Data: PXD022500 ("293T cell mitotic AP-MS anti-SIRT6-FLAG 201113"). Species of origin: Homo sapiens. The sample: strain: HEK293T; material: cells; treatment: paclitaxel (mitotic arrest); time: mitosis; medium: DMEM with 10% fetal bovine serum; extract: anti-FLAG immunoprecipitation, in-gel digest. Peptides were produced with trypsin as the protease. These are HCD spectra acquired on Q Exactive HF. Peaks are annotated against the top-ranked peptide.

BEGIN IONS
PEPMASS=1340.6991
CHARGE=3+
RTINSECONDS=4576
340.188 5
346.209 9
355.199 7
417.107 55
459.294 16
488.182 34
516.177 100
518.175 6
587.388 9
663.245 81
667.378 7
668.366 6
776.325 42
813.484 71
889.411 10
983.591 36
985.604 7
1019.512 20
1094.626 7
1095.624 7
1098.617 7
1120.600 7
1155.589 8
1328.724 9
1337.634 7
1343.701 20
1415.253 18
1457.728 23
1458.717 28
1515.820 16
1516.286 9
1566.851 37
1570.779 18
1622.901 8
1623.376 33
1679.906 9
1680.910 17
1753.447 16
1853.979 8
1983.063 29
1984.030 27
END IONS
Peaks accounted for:
mz,ion
340.188,int EPL
346.209,y3
355.199,int PEK
417.107,b4
459.294,y4
488.182,a5
516.177,b5
587.388,y5
663.245,b6
667.378,int PEKLAQ
776.325,b7
813.484,y7
889.411,b8
983.591,y9
1019.512,y18++
1098.617,y10
1457.728,y13
1515.820,y27++
1570.779,y14
1853.979,b17
Possible identities: {"C[+39.9949]SEGVFLLTTTPRPVIVEPLEQLDDEDGLPEKLAQK": "very low"}
Precursor neutral mass: 4019.075 Da